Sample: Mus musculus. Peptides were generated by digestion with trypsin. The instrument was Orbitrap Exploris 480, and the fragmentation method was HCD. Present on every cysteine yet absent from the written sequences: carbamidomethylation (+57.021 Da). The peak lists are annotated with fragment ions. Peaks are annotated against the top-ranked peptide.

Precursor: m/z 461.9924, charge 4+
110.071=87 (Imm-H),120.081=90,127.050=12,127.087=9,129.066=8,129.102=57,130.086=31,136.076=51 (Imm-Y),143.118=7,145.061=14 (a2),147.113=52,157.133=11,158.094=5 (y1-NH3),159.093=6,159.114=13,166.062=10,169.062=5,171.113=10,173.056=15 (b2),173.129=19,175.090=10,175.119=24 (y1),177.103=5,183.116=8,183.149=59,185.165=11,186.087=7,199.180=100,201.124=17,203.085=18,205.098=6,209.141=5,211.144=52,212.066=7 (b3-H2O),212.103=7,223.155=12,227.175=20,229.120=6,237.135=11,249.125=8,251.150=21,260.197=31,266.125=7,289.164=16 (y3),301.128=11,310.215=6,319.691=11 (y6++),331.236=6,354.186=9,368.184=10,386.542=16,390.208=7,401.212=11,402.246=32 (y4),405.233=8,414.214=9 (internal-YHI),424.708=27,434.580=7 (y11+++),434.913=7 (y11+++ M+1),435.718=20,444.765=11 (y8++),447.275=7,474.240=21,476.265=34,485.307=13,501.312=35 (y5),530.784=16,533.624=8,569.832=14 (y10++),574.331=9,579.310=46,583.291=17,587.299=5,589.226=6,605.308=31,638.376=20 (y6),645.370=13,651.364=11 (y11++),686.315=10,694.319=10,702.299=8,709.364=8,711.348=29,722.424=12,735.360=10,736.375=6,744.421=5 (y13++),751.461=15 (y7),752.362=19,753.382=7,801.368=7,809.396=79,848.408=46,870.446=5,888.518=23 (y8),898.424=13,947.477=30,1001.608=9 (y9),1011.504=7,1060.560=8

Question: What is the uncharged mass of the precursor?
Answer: Subtract 1.00728 from the m/z and multiply the result by 4: 1843.940 Da.

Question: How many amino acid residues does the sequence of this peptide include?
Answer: The peptide has 17 residues.

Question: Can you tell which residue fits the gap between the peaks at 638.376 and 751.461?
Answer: Gap: 113.085 | Match: leucine or isoleucine (L/I) | Residue mass: 113.084

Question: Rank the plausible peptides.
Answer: DGGQSVYHIHLHVLGGR, 99%

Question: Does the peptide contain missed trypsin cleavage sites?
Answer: The peptide contains none.